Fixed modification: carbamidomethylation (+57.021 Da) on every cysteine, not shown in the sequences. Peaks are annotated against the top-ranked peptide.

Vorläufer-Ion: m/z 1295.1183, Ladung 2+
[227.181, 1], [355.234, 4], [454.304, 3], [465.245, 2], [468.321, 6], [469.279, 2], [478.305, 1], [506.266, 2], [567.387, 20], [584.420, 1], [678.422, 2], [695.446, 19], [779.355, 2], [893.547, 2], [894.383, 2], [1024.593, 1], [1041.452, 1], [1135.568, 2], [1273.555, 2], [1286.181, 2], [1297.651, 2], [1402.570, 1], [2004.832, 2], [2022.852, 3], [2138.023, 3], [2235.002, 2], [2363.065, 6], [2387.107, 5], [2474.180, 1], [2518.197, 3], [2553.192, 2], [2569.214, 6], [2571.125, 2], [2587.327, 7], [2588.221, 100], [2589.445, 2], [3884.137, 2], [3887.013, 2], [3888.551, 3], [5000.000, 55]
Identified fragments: 506.266 -> y4 | 779.355 -> y7 +GDT | 894.383 -> y8 +D | 1041.452 -> y9 +F | 1273.555 -> y11 +TM | 1402.570 -> y12 +E | 2022.852 -> y17 | 2235.002 -> y19 +LV | 2363.065 -> y20 +Q | 355.234 -> b3 +LIQ | 468.321 -> b4 +L | 567.387 -> b5 +V | 695.446 -> b6 +Q | 893.547 -> b8 +PT | 1024.593 -> b9 +M | 2004.832 -> y17-H2O | 678.422 -> b6-NH3 | 454.304 -> int(IQLV) | 469.279 -> int(QLVQ)
Peptide matches:
1. LIQLVQPTMYETMFDGDTPFDK (99%)
Modified residues: none | Formula: C117H177N25O37S2 | Calculated monoisotopic mass: 2588.2179 Da | Share of listed intensity explained: 29% | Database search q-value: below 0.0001 | Measured neutral mass: 2588.222 Da | Order not shown by the fragments: P7-T8, T12-M13, G16-T18, P19-K22

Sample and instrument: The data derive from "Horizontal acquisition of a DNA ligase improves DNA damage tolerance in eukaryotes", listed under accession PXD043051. Species of origin: Adineta vaga. The sample: material: whole animal soluble protein extract. Digested with trypsin. Data acquired on timsTOF Pro.